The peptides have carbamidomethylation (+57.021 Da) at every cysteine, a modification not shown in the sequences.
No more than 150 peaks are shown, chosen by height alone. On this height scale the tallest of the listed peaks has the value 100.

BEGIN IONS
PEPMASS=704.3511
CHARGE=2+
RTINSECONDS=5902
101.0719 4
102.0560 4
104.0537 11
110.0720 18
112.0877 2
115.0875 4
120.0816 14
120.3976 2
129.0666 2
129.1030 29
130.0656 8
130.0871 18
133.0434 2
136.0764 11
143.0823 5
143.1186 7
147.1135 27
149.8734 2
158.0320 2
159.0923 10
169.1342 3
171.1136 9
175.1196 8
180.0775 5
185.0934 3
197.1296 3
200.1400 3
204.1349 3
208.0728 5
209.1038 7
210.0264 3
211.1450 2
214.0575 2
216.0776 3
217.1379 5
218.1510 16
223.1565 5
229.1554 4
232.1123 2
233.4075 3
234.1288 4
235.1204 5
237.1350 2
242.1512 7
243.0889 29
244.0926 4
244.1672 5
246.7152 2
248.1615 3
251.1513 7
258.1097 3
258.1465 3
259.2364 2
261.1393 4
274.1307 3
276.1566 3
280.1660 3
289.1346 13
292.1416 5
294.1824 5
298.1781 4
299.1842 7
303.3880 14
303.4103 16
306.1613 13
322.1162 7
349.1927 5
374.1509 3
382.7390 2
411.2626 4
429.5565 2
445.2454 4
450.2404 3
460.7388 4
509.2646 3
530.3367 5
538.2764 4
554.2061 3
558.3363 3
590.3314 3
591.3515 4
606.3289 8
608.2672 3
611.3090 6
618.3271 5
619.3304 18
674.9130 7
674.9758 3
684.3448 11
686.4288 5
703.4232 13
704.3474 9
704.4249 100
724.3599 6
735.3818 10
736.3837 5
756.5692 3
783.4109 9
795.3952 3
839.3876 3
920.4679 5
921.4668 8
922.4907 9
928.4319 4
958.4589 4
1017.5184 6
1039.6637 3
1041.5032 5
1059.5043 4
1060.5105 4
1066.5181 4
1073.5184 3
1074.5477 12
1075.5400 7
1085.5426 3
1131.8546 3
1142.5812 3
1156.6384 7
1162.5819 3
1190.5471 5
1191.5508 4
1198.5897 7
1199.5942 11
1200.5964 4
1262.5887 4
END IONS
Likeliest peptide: WFGPHVAYTMAK (very high)
Chemical formula: C68H94N16O15S
Calculated monoisotopic mass: 1406.6805 Da
Error: +5.1 ppm
Explained intensity: 33%
Bond coverage: 11 of 11
From protein: Hydroxysteroid dehydrogenase-like protein 2 (Hsdl2, Q9VB10)
Position in protein: 160-171
Neutral mass: 1406.688 Da
Assigned peaks:
104.0537 immonium M
110.0720 immonium H
120.0816 immonium F
129.1030 y1-H2O
130.0871 y1-NH3
136.0764 immonium Y
147.1135 y1
159.0923 immonium W
200.1400 y2-H2O
218.1510 y2
292.1416 internal-GPH
306.1613 a2
349.1927 y3
450.2404 y4
460.7388 y8++
509.2646 y9++
611.3090 y11++
684.3448 y6
704.3474 prec++
724.3599 b6
783.4109 y7
795.3952 b7
920.4679 y8
958.4589 b8
1017.5184 y9
1041.5032 b9-H2O
1059.5043 b9
1060.5105 b9 iso1
1074.5477 y10
1190.5471 b10
1191.5508 b10 iso1

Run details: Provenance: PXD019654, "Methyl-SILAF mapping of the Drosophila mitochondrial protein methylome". Sampled organism(s): Drosophila melanogaster. For digestion, trypsin was used. Tandem mass spectra were obtained by HCD.